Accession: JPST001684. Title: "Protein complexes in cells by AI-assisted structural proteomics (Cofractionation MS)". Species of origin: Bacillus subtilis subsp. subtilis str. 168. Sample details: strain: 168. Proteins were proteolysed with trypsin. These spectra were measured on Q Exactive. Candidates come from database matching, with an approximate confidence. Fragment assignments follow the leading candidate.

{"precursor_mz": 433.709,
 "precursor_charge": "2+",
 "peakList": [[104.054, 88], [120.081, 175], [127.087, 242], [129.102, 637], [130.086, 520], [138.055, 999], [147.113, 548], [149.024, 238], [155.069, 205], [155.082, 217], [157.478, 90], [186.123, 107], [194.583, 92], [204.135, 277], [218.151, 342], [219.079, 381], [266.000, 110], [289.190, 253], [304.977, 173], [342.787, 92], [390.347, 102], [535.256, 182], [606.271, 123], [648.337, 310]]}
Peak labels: imm M = 104.054, y(1)-H2O = 129.102, y(1)-NH3 = 130.086, y(1) = 147.113, b(2)-CH4SO = 155.082, y(2) = 218.151, b(2) = 219.079, y(3) = 289.190, y(5) = 535.256, y(6) = 648.337
Suggested sequence: AM(ox)IDMAAK, 99%
PTMs: oxidation on M2 | Molecular formula: C35H63N9O12S2 | Theoretical neutral mass: 865.4038 Da | Protein: DNA polymerase I (polA, O34996) | Location: 811-818 | Protein's organism: Bacillus subtilis | Observed mass: 865.403 Da | Residues whose order the peaks leave open: A1-M2, D4-M5